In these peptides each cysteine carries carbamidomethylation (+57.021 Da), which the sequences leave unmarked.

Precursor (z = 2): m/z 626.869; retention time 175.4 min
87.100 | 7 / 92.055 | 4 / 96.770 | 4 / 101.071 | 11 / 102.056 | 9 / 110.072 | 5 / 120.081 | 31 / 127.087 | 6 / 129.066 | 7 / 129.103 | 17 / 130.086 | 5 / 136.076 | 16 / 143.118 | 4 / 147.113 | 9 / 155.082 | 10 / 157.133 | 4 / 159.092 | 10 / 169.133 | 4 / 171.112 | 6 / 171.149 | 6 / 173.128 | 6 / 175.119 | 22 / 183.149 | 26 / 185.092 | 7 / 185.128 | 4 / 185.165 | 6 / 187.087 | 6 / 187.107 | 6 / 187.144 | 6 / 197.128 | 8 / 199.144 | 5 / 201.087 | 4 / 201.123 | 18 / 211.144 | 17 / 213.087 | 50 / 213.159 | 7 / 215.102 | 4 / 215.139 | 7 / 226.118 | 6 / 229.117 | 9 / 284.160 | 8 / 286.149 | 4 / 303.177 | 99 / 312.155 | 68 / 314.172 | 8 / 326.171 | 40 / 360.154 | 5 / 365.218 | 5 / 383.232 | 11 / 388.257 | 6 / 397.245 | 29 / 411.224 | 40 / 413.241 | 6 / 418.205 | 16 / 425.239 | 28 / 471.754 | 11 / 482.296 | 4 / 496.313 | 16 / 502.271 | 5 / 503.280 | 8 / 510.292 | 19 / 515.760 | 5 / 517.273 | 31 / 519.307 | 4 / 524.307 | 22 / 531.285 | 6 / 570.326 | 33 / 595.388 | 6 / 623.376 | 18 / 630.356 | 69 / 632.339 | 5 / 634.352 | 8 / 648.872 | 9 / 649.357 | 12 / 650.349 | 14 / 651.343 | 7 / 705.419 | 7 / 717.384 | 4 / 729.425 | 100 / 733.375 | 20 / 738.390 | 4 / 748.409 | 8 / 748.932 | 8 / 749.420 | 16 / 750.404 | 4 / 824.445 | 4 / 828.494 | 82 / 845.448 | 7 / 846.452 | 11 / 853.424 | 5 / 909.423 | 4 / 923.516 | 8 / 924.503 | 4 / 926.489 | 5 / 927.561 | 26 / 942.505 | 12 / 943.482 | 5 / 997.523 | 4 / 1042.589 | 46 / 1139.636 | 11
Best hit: LPDVVVLVDQR
Conf.: about even
Lower-ranked matches: IPDVVVLVDQR [less likely]; LPDVVVIVDQR [less likely]
Leucine and isoleucine cannot be told apart here.
Measured neutral mass: 1251.723 Da
Fragment annotation for the first candidate:
* 101.07 = immonium Q
* 171.15 = int. VV-CO
* 175.12 = y1
* 183.15 = a2
* 185.09 = int. PD-CO
* 185.17 = int. VL-CO
* 187.11 = int. DV-CO
* 199.14 = int. VV
* 211.14 = b2
* 213.09 = int. PD
* 213.16 = int. VL
* 215.10 = int. DV
* 286.15 = y2-NH3
* 303.18 = y2
* 312.16 = int. PDV
* 314.17 = int. DVV
* 326.17 = b3
* 365.22 = y6++
* 397.25 = a4
* 411.22 = int. PDVV
* 413.24 = int. DVVV
* 418.21 = y3
* 425.24 = b4
* 496.31 = a5
* 510.29 = int. PDVVV
* 517.27 = y4
* 524.31 = b5
* 570.33 = y10++
* 623.38 = b6
* 630.36 = y5
* 729.43 = y6
* 828.49 = y7
* 927.56 = y8
* 1042.59 = y9
* 1139.64 = y10

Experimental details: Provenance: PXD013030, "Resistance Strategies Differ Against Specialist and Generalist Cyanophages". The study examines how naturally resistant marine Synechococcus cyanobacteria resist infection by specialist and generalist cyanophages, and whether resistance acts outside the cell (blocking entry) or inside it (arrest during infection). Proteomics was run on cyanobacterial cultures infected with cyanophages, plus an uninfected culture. Conditions of this sample: organism: Synechococcus; treatment: cyanophage infection. enzyme=trypsin. Spectra were acquired by HCD fragmentation; the instrument was Q Exactive.